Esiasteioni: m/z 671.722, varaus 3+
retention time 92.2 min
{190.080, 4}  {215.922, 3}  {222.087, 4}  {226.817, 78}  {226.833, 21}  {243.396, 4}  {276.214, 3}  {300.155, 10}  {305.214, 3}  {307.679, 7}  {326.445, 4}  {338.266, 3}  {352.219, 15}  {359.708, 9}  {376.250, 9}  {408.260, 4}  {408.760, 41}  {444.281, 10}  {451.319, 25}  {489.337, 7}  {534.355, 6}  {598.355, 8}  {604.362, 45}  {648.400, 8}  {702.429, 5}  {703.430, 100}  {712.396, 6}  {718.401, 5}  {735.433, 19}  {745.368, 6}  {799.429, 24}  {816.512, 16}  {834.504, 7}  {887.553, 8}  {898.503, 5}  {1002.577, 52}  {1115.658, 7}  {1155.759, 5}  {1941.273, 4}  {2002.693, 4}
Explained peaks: 300.155 is internal-LAD, 305.214 is whole tag, 376.250 is b1, 451.319 is y1, 489.337 is b2, 534.355 is y2-CH4SO, 598.355 is y2, 604.362 is b3, 648.400 is y3-CH4SO, 703.430 is b4, 712.396 is y3, 735.433 is y4-CH4SO, 799.429 is y4, 816.512 is b5, 834.504 is y5-CH4SO, 887.553 is b6, 898.503 is y5, 1002.577 is b7, 1115.658 is b8
Peptide: [TMTpro]-ALDVLADLVSNM[Oxidation]K[TMTpro]
Reliability: firm
Could also be: none found
Modifications: a TMTpro tag on the N-terminus, oxidation on M12 and a TMTpro tag on K13
Elemental formula: C76[13C]14H155N17[15N]4O27S
Share of listed intensity explained: 61%
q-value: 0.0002
Protein match: Probable zinc proteinase (pepR, Q6MMS1)
Residues: 101-113
Organism: Bdellovibrio bacteriovorus

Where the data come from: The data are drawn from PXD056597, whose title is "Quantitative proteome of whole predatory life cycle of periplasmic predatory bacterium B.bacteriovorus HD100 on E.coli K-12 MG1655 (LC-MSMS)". Sample organism: Bdellovibrio bacteriovorus HD100. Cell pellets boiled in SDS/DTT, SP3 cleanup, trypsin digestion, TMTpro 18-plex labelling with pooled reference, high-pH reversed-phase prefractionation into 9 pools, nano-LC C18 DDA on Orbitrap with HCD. Sample details: strain: HD100 and K-12 MG1655; material: cell pellet; genotype: wild type; medium: Ca/HEPES buffer. The digesting enzyme was trypsin. Spectra from Orbitrap Fusion Lumos.